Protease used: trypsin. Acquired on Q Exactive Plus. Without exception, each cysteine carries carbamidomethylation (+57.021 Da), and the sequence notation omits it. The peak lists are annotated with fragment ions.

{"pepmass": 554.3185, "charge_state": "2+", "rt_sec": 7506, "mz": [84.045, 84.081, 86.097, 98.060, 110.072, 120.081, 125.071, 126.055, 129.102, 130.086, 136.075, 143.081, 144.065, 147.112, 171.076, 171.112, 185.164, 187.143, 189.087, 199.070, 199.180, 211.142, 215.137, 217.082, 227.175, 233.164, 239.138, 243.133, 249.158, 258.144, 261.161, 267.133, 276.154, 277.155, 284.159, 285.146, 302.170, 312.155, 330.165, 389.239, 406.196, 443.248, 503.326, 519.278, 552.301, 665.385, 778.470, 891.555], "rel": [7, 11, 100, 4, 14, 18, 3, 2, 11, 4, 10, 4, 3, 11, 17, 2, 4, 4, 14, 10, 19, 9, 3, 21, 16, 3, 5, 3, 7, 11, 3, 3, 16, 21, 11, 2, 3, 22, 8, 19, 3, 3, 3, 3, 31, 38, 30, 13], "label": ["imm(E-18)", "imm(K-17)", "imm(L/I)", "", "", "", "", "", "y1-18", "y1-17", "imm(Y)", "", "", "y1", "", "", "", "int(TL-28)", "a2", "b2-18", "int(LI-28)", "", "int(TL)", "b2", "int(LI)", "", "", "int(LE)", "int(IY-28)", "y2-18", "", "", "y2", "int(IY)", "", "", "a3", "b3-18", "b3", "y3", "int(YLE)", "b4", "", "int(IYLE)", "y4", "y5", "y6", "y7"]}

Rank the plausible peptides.
N(deam)TLIIYLEK - 98%

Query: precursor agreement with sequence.
A theoretical m/z of 554.3184 puts the error at +0.1 ppm.

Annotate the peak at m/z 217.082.
m/z 217.082, ion b2, the first 2 residues (NT), charge 1+.

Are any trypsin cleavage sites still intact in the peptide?
Zero missed sites.